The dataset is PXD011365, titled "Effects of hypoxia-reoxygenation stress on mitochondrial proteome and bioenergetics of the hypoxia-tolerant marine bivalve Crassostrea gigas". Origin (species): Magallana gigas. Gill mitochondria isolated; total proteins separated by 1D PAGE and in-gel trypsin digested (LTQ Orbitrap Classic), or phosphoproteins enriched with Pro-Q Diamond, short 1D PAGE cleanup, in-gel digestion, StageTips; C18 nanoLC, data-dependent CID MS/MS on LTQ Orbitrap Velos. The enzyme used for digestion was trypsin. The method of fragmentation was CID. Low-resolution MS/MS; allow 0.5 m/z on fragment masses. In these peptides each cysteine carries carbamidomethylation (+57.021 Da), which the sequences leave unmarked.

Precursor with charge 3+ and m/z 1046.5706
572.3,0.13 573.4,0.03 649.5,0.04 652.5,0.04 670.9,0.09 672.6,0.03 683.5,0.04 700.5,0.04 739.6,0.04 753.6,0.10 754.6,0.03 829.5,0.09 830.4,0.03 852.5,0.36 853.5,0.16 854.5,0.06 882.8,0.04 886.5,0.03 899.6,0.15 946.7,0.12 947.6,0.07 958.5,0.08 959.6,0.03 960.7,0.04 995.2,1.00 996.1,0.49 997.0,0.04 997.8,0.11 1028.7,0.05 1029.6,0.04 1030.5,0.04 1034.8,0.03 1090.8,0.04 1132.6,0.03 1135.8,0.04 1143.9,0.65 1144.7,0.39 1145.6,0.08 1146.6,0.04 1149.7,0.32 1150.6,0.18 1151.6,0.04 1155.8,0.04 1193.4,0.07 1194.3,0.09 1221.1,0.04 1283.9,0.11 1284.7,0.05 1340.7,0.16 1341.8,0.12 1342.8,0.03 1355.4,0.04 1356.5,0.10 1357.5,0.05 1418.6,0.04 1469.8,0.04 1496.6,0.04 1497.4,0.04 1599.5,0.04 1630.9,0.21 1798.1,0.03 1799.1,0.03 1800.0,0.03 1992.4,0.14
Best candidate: ISKVPEVVPVTPPPVEEPVVSEEQPATGVK [0.99]
Mods: none
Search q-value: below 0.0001
Precursor neutral mass: 3136.690 Da
Annotated peaks: 995.2 y19^2+, 1143.9 y22^2+, 852.5 b8, 1149.7 b11, 1150.6 b11 iso1, 1340.7 y13, 853.5 b8 iso1, 899.6 b17^2+, 572.3 y6, 946.7 y18^2+, 1341.8 y13 iso1, 997.8 b19^2+, 1283.9 b24^2+, 753.6 b7, 829.5 y8, 670.9 y13^2+, 958.5 y9, 1193.4 y23^2+, 1090.8 b21^2+, 1496.6 b29^2+, 1469.8 y14, 700.5 y7, 1418.6 b27^2+, 959.6 y9 iso1, 1799.1 b17 iso1, 830.4 y8 iso1, 1798.1 b17, 573.4 y6 iso1, 672.6 b13^2+, 1132.6 b11-NH3, 754.6 b7 iso1